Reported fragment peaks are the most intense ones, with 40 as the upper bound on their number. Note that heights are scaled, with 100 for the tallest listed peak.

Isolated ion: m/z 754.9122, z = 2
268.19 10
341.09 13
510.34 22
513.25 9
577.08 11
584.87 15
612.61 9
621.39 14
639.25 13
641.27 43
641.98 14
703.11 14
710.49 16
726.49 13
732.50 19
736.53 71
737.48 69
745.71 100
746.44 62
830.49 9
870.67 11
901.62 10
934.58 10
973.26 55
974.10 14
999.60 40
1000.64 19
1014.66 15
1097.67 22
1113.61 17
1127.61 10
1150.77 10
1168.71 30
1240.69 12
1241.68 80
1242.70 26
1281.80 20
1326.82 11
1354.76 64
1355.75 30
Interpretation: NIIAYR(+10.01)EENGAIK(+8.01) [very strong, 99%]
Monoisotopic mass: 1507.8114 Da; Error: -1.0 ppm; Intensity explained: 55%; Backbone bonds with an ion: 9 of 12; From protein: S1 RNA binding domain protein (NWMN_1969, A0A0H3KHW5); Location: 508-520; Taxon: Staphylococcus aureus; Residues the ladder does not order: N1-I2, R6-E7, G10-A11
Fragment annotation: {"268.19": "y(2)", "510.34": "y(5)", "584.87": "y(10) 2+", "621.39": "y(6)-H2O or b(11) 2+", "641.27": "y(11) 2+", "745.71": "prec-H2O 2+", "870.67": "b(7)", "934.58": "y(8)", "999.60": "b(8)", "1000.64": "b(8) 13C", "1097.67": "y(9)", "1113.61": "b(9)", "1168.71": "y(10)", "1241.68": "b(11)", "1242.70": "b(11) 13C", "1281.80": "y(11)", "1326.82": "a(12)", "1354.76": "b(12)", "1355.75": "b(12) 13C"}

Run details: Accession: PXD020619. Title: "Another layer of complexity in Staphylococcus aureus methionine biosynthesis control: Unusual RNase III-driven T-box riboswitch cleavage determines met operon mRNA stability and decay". The biological source of the sample is Staphylococcus aureus subsp. aureus str. Newman. Recorded for this sample: strain: Newman; material: cells; medium: chemically defined medium without methionine; treatment: methionine addition after methionine deprivation; dose: 10 mM methionine. Protein cleavage by trypsin. Fragment m/z values are accurate only to about 0.5.